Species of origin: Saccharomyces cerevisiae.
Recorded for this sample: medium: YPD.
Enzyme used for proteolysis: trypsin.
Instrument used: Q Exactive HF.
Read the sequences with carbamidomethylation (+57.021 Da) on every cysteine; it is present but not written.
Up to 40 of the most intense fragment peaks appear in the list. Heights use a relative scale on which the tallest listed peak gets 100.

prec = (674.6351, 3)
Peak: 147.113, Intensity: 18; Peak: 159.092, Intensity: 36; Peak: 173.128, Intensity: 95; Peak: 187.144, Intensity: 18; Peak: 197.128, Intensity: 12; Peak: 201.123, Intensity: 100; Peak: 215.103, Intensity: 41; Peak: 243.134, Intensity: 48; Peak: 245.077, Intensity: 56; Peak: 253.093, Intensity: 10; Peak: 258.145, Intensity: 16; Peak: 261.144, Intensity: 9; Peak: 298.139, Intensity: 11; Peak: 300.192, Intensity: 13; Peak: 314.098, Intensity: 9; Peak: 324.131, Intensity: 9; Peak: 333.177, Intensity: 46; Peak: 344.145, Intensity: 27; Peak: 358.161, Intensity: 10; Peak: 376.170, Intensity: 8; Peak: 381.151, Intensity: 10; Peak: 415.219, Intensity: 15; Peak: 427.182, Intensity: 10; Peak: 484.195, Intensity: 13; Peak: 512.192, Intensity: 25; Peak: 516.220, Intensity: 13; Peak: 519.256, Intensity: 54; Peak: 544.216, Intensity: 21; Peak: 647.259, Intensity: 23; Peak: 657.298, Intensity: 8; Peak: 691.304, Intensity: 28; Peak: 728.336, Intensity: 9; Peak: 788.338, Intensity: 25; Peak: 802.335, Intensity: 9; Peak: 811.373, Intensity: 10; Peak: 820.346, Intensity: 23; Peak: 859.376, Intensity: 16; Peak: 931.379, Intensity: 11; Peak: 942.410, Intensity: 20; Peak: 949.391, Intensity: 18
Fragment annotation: 147.113 y1 +K; 333.177 y3 +GE; 519.256 y4 +W; 691.304 y6 +GD; 820.346 y7 +E; 949.391 y8 +E; 512.192 b5; 788.338 b7 +YI; 859.376 b8 +A; 258.145 y2-H2O; 802.335 y7-H2O; 931.379 y8-H2O; 942.410 b9-H2O; 657.298 b12-H2O^2+; 484.195 a5; 324.131 int. ADH; 381.151 int. GADH; 415.219 int. ATLE; 159.092 imm W
Hits: {"MGADHYIATLEEGDWGEK": "confident"}
Mods: none
Elemental formula: C88H128N22O31S
Calculated monoisotopic mass: 2020.8837 Da
Error: -0.1 ppm
Share of listed intensity explained: 42%
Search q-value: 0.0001
From protein: NADP-dependent alcohol dehydrogenase 6 (ADH6, Q04894)
Position in protein: 222-239
Taxon: Saccharomyces cerevisiae